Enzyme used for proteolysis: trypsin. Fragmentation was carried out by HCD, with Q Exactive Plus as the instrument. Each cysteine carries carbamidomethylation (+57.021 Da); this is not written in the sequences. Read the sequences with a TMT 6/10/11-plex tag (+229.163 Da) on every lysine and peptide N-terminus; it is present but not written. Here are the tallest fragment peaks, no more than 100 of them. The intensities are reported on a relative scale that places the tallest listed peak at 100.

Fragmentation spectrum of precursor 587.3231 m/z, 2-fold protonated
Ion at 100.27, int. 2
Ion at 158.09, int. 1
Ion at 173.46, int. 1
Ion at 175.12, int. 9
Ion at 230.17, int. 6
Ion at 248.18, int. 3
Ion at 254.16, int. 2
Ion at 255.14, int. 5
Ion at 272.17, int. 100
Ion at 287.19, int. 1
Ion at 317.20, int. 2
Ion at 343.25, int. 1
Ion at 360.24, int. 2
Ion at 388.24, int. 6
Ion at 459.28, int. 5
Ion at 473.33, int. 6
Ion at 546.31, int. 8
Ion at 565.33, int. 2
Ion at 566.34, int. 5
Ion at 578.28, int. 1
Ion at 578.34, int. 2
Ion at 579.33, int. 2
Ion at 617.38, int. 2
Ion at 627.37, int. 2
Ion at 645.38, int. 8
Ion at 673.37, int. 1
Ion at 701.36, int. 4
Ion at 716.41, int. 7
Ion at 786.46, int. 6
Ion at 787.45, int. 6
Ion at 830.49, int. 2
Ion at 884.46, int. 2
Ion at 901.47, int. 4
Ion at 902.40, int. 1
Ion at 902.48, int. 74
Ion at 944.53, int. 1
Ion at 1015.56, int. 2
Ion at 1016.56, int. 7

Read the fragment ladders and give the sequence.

Precursor m/z 587.3231 at 2+ works out to 1172.632 Da neutral mass.

b-ion ladder, read starting at the N-terminus, from a single proton (1.007):
b1 317.20: +316.19 = S with the terminal +229.16
b2 388.24: +71.04 = A
b3 459.28: +71.04 = A
b4 546.31: +87.03 = S
b5 645.38: +99.07 = V
b6 716.41: +71.03 = A
b7 787.45: +71.04 = A
b8 902.48: +115.03 = D
Last b ion to whole peptide (MH+, less water): 253.15 = perhaps P + R (order unknown)

Together the steps give SAASVAAD<253.15>, with each open stretch written as its mass.

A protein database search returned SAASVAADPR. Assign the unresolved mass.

PR weighs 253.154, for the gap of 253.15.
Peptide mass: 1172.635 Da (calculated).

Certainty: 0.99
Ions assigned: {"y2": 272.17, "b8": 902.48, "y1": 175.12, "b5": 645.38, "b4": 546.31, "b6": 716.41, "b2": 388.24, "intact tag": 230.17, "b7": 787.45, "y2-NH3": 255.14, "b3": 459.28, "a2": 360.24, "a5": 617.38, "b1": 317.20, "b5-H2O": 627.37, "y2-H2O": 254.16, "b8-H2O": 884.46, "y1-NH3": 158.09}